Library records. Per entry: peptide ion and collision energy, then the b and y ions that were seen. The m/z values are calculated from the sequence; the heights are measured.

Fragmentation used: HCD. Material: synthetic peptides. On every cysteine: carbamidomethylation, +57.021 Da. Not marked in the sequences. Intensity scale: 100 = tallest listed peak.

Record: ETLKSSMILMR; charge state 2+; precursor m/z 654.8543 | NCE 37
175.119 [57%] y1+
231.098 [8%] b2+
419.243 [7%] y3+
483.267 [10%] y8++
590.333 [12%] y10++
646.341 [12%] b6+
663.368 [10%] y5+
750.400 [25%] y6+
837.432 [100%] y7+
965.527 [35%] y8+
1078.611 [9%] y9+

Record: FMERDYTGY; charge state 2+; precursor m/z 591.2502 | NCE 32
182.081 [100%] y1+
239.103 [46%] y2+
340.147 [6%] b5++
340.150 [6%] y3+
564.260 [6%] b4+
679.287 [29%] b5+
774.342 [10%] y6+
842.350 [24%] b6+
903.384 [49%] y7+
943.398 [27%] b7+
1000.419 [42%] b8+
1034.425 [26%] y8+

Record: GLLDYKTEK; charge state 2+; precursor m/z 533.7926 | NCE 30
147.113 [28%] y1+
171.113 [52%] b2+
276.155 [4%] y2+
284.197 [14%] b3+
334.684 [6%] y5++
377.203 [14%] y3+
392.198 [9%] y6++
399.224 [9%] b4+
448.740 [100%] y7++
505.298 [23%] y4+
562.287 [5%] b5+
668.361 [35%] y5+
783.388 [69%] y6+
896.472 [61%] y7+
920.472 [7%] b8+

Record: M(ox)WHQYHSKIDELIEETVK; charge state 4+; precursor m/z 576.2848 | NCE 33
147.113 [25%] y1+
246.181 [14%] y2+
334.122 [6%] b2+
347.229 [20%] y3+
359.703 [7%] y6++
448.205 [2%] b10+++
450.185 [4%] b6++
471.181 [7%] b3+
476.271 [25%] y4+
491.219 [1%] b11+++
528.914 [5%] b12+++
557.748 [5%] b8++
599.240 [7%] b4+
605.314 [100%] y5+
614.290 [8%] b9++
657.006 [2%] y16+++
671.803 [13%] b10++
718.398 [58%] y6+
736.325 [31%] b11++
762.303 [4%] b5+
792.867 [34%] b12++
831.482 [8%] y7+
849.409 [2%] b13++
899.362 [7%] b6+
960.525 [2%] y8+
986.394 [2%] b7+
1188.636 [2%] y10+